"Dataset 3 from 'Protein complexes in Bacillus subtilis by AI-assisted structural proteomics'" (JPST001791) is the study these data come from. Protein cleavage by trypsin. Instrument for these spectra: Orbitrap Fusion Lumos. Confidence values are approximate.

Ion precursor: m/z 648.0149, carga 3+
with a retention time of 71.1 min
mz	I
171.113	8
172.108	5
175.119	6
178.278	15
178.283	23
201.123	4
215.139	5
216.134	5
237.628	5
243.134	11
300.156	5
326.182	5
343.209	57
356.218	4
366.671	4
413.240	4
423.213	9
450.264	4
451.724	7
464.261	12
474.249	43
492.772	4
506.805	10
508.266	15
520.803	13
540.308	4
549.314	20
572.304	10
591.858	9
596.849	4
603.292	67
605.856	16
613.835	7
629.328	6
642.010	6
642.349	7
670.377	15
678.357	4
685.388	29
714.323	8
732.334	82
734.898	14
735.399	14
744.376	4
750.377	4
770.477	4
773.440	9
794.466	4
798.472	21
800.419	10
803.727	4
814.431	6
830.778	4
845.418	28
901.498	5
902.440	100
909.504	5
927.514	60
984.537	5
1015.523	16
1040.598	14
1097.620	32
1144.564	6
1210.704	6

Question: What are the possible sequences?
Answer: SKQDLLLEIGLEEMPAR
Estimated probability: 0.99

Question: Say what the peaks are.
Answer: [(171.113, "internal IG"), (172.108, "y3^2"), (175.119, "y1"), (215.139, "internal LE-28"), (216.134, "b2"), (237.628, "y4^2"), (243.134, "internal LE"), (300.156, "internal EIG"), (326.182, "b3-18"), (343.209, "y3"), (356.218, "internal LLE"), (366.671, "y6^2"), (413.240, "internal LEIG"), (423.213, "y7^2"), (451.724, "y8^2"), (464.261, "b8^2"), (474.249, "y4"), (508.266, "y9^2"), (520.803, "b9^2"), (540.308, "b10-18^2"), (549.314, "b10^2"), (572.304, "b5"), (596.849, "b11-18^2"), (603.292, "y5"), (605.856, "b11^2"), (629.328, "y11^2"), (642.010, "precursor-18^3"), (642.349, "precursor-18^3 iso1"), (670.377, "b12^2"), (685.388, "b6"), (714.323, "y6-18"), (732.334, "y6"), (734.898, "b13^2"), (735.399, "b13^2 iso1"), (770.477, "a7"), (798.472, "b7"), (800.419, "b14^2"), (845.418, "y7"), (902.440, "y8"), (909.504, "b8-18"), (927.514, "b8"), (1015.523, "y9"), (1040.598, "b9"), (1097.620, "b10"), (1144.564, "y10"), (1210.704, "b11")]

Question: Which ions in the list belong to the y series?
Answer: y1, y3, y4, y5, y6, y7, y8, y9, y10 and y11.